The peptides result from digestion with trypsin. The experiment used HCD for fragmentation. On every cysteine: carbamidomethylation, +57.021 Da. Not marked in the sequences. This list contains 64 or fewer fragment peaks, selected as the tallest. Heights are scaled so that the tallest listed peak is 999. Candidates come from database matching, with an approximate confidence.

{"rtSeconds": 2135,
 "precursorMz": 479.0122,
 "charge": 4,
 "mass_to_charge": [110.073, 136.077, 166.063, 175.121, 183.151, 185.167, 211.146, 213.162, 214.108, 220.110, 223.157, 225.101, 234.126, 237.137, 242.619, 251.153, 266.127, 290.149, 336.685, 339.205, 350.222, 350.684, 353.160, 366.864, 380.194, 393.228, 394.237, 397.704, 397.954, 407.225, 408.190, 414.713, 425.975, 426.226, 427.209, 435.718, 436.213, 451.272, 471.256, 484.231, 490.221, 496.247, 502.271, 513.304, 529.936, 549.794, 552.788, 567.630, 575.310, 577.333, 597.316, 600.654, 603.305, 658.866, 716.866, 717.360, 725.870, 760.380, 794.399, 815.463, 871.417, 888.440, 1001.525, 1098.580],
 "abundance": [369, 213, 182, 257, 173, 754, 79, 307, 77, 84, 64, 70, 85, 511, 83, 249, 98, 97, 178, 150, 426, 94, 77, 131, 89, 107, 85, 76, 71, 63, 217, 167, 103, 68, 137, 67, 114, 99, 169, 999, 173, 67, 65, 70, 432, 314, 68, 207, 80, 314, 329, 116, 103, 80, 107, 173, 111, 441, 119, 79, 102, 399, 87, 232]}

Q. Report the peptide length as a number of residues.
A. The peptide has 16 residues.

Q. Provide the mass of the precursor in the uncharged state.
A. Neutral mass: 1912.020 Da; formula: (m/z − 1.00728) × 4.

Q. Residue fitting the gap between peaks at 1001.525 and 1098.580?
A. The spacing comes out at 97.055. That corresponds to proline (P), residue mass 97.053.

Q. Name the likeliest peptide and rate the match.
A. IVIHQSHPLQYIGHDR
Probability: 0.99

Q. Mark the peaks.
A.
ion	m/z
immonium H	110.073
immonium Y	136.077
y1	175.121
internal PL-CO	183.151
a2	185.167
internal PL	211.146
b2	213.162
y3^2	214.108
internal IH-CO	223.157
internal SH	225.101
y4^2	242.619
internal IH	251.153
internal HQ	266.127
y2	290.149
internal PLQ	339.205
internal VIH	350.222
internal HQS	353.160
y9^3	366.864
y13^4	397.704
y13^4+i	397.954
y14^4	425.975
y14^4+i	426.226
y3	427.209
y7-H2O^2	435.718
y7-NH3^2	436.213
y4	484.231
internal HQSH	490.221
internal PLQY	502.271
b9^2	513.304
y13^3	529.936
y9^2	549.794
y14^3	567.630
b10^2	577.333
y5	597.316
y15^3	600.654
b11^2	658.866
y12-H2O^2	716.866
y12-NH3^2	717.360
y12^2	725.870
y6	760.380
y13^2	794.399
b7	815.463
y7-NH3	871.417
y7	888.440
y8	1001.525
y9	1098.580